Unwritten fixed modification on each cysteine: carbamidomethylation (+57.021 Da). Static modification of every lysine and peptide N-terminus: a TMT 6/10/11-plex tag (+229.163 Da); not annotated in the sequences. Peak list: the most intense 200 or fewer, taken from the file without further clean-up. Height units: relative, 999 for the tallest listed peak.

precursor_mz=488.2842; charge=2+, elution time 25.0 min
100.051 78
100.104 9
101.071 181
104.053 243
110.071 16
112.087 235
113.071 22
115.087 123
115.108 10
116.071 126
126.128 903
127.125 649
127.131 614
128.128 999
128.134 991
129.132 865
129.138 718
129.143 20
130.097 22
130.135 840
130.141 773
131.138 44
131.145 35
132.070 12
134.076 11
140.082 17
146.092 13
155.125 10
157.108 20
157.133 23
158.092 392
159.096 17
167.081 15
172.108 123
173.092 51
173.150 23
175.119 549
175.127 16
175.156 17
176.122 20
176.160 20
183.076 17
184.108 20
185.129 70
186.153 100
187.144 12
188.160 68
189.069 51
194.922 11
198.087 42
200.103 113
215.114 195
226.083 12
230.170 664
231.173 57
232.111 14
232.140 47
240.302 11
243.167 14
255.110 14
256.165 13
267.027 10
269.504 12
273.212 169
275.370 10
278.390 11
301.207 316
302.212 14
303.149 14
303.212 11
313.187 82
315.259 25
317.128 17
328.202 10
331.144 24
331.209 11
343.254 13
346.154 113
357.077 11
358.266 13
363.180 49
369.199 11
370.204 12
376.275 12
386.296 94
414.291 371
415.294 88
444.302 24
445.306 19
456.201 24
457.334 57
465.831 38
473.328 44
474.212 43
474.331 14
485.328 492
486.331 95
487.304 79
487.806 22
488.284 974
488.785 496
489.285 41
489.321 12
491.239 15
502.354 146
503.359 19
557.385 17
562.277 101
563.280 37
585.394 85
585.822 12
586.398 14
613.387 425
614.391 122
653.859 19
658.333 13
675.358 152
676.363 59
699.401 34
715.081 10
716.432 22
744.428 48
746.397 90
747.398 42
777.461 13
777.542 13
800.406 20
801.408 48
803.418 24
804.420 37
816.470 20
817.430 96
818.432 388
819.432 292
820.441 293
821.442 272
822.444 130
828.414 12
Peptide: ALAQMGR (confidence 99%)
Chemical formula: C38[13C]4H75N12[15N]O11S | Calculated monoisotopic mass: 974.5534 Da | Matched intensity: 81% | Cleavages seen: 6 of 6 | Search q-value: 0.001 | Organism: Homo sapiens | Neutral mass: 974.554 Da | Stretches of unproven order: none
Ion assignments: y1 at 175.12 | y2 at 232.14 | y3 at 363.18 | y4 at 491.24 | y5 at 562.28 | y6 at 675.36 | b1 at 301.21 | b2 at 414.29 | b3 at 485.33 | b4 at 613.39 | b5 at 744.43 | y1-H2O at 157.11 | y1-NH3 at 158.09 | y2-NH3 at 215.11 | y3-NH3 at 346.15 | y4-NH3 at 474.21 | y6-NH3 at 658.33 | a1 at 273.21 | a2 at 386.30 | a3 at 457.33 | a4 at 585.39 | a5 at 716.43 | prec++ at 488.28 | int(LA-CO) at 157.13 | int(AQ-CO) at 172.11 | int(LA) at 185.13 | int(MG) at 189.07 | int(AQ) at 200.10 | int(LAQ) at 313.19 | int(QMG) at 317.13 | int(AQM) at 331.14 | imm. Q at 101.07 | imm. M at 104.05 | imm. R-NH3 at 112.09 | intact tag at 230.17 | tag reporter at 126.13 | tag reporter at 127.13 | tag reporter at 127.13 | tag reporter at 128.13 | tag reporter at 128.13 | tag reporter at 129.13 | tag reporter at 129.14 | tag reporter at 129.14 | tag reporter at 130.14 | tag reporter at 130.14 | tag reporter at 131.14 | tag reporter at 131.15 | y1-NH3 iso1 at 159.10 | y1 iso1 at 176.12 | intact tag iso1 at 231.17 | b1 iso1 at 302.21 | b2 iso1 at 415.29 | b3 iso1 at 486.33 | prec++ iso1 at 488.79 | prec++ iso2 at 489.29 | y5 iso1 at 563.28 | a4 iso1 at 586.40 | b4 iso1 at 614.39 | y6 iso1 at 676.36

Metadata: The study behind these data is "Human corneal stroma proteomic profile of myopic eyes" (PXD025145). Sample species: Homo sapiens. Lenticule stroma pooled, SDT lysis, FASP trypsin digestion, TMT labelling (6 channels), high-pH reversed-phase fractionation; nano-LC C18, Q Exactive positive mode, data-dependent top-10 HCD. Experimental condition: run type: fraction series; material: corneal stroma tissue (surgical lenticule); clinical group: myopia; tmt channels: low myopia (3 pools) and high myopia (3 pools); fraction: fraction 11. Protein digestion was performed with trypsin. Instrument: Q Exactive; fragmentation: HCD.